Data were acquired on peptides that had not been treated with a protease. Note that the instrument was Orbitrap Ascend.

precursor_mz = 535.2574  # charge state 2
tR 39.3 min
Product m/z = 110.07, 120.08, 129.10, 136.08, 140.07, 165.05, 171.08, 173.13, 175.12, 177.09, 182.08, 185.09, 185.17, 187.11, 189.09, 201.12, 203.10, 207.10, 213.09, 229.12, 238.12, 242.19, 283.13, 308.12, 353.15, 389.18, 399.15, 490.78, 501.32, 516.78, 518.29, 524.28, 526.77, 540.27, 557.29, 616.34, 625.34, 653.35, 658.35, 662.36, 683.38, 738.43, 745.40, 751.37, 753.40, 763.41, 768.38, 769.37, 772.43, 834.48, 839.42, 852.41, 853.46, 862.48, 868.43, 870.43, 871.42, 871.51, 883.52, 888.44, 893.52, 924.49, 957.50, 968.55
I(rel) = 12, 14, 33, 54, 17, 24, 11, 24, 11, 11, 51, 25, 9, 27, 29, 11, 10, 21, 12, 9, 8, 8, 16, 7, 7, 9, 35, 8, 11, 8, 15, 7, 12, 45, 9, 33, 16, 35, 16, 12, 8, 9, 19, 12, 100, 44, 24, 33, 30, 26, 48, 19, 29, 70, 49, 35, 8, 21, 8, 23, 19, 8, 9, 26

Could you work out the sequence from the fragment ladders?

Precursor (2+) at m/z 535.2574: neutral mass 1068.500 Da.

Take water plus a proton (19.018) as the start and read the y series from the C-terminus:
y1 182.08: +163.06 = Y
y2 283.13: +101.05 = T
y4 540.27: +257.14 = perhaps E + K, or R + T (order unknown)
y5 653.35: +113.08 = L/I
y6 768.38: +115.03 = D
y7 839.42: +71.04 = A
The whole peptide (MH+) lies 230.09 above the last y ion, matching perhaps E + T (order unknown)

Start at 1.007 (a proton) and follow the b series from the N-terminus:
b 658.35: +657.34 = a stretch of undetermined residues
b 888.44: +230.09 = perhaps E + T, or M + V (order unknown)
What remains between the final b ion and the whole peptide (MH+, less water)? 163.06 = Y

b 658.35 plus y 540.27 differs from the neutral mass plus two protons by 128.11 = K
b 658.35 plus y 283.13 differs from the neutral mass plus two protons by 129.03 = E

What the steps support is [gap 230.09]ADLKETY; they leave the rest open. Each L may be isoleucine.

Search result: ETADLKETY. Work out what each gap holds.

230.09 Da is ET, whose residues add up to 230.090.
Peptide mass: 1068.498 Da (calculated).

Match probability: 99%
Fragment annotation:
| m/z | ion |
|---|---|
| 136.08 | imm Y |
| 182.08 | y1 |
| 203.10 | a2 |
| 213.09 | b2-18 |
| 283.13 | y2 |
| 399.15 | b4-18 |
| 540.27 | y4 |
| 653.35 | y5 |
| 658.35 | b6 |
| 768.38 | y6 |
| 769.37 | b7-18 |
| 839.42 | y7 |
| 870.43 | b8-18 |
| 871.42 | b8-17 |
| 888.44 | b8 |